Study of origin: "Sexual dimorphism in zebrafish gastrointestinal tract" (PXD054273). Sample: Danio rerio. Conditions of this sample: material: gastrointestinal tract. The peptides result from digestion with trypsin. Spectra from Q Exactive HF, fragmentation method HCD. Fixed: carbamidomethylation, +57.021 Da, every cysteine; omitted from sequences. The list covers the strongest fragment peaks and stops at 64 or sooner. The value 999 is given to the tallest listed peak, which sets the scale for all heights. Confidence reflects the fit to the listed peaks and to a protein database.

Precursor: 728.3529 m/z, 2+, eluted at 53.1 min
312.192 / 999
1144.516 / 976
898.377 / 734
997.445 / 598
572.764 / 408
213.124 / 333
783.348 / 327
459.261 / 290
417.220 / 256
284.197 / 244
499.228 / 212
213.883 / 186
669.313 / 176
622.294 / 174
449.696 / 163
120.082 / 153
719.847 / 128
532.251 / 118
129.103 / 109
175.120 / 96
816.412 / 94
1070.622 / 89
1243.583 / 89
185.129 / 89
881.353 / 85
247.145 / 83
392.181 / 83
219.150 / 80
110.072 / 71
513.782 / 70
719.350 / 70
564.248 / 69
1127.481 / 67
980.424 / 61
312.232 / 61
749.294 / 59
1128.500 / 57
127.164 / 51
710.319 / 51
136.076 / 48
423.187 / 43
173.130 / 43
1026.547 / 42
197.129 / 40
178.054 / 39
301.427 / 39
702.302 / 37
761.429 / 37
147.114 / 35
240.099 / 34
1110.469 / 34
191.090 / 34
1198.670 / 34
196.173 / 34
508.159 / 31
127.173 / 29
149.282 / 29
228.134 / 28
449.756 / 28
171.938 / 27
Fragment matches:
- y1, 175.120
- y3, 417.220
- y4, 532.251
- y5, 669.313
- y6, 783.348
- y6 2+, 392.181
- y7, 898.377
- y7 2+, 449.696
- y8, 997.445
- y8 2+, 499.228
- y9, 1144.516
- y9 2+, 572.764
- y10, 1243.583
- y10 2+, 622.294
- b2, 213.124
- b3, 312.192
- b4, 459.261
- y7-NH3, 881.353
- y8-NH3, 980.424
- y9-NH3, 1127.481
- y9-NH3 2+, 564.248
- a2, 185.129
- a3, 284.197
- precursor-H2O 2+, 719.350
- precursor-NH3 2+, 719.847
- internal VF-CO, 219.150
- internal VF, 247.145
- Imm-H, 110.072
- Imm-F, 120.082
Top hit: [Formyl]-ALVFVDNHDNQR (confidence 85%)
PTMs: formylation on the N-terminus
Elemental formula: C62H94N20O21
Error: +0.7 ppm
Explained intensity: 82%
Observed mass: 1454.691 Da